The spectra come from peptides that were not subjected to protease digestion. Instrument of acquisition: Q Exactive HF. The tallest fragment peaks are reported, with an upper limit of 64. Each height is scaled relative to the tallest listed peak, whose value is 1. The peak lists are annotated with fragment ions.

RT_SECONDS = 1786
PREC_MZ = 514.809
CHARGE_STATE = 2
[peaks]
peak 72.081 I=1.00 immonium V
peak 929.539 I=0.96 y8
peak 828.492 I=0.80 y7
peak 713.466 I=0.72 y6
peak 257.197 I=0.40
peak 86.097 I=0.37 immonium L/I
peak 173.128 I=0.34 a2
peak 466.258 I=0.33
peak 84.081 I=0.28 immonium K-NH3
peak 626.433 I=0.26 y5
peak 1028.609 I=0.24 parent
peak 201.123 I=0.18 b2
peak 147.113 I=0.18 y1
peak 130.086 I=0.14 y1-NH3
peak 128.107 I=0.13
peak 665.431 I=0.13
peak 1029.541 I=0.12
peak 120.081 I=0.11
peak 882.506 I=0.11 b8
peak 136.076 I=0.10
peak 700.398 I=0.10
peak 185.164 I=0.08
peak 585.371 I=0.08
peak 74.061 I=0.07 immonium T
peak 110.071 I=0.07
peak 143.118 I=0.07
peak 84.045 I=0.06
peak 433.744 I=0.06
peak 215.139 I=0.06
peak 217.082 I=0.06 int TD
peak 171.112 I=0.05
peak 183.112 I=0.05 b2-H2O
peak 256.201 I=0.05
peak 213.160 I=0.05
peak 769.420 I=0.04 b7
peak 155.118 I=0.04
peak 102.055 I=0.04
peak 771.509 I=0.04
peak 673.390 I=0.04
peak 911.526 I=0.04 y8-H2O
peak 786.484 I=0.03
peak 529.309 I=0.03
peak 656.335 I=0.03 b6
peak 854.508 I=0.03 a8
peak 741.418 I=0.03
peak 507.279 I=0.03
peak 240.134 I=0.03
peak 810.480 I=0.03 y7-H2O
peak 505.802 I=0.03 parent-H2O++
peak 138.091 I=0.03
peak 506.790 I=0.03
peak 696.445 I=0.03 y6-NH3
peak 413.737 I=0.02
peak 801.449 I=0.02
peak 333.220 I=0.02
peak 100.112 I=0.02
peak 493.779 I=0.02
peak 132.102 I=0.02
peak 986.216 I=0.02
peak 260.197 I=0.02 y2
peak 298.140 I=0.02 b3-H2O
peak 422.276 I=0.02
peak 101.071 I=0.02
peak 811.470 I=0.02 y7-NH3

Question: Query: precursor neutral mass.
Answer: Taking the proton mass 1.00728 off the m/z and then multiplying by 2 gives 1027.603 Da.

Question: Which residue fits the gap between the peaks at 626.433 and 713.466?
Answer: Between the peaks lies a gap of 87.033, matching serine (S), for which the residue mass is 87.032.

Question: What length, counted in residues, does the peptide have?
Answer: Residue count: 9.

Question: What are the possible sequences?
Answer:
1. VTDSPRILK (99%)

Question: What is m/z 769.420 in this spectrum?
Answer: That peak, m/z 769.420, is b7: the first 7 residues (VTDSPRI), charge 1+.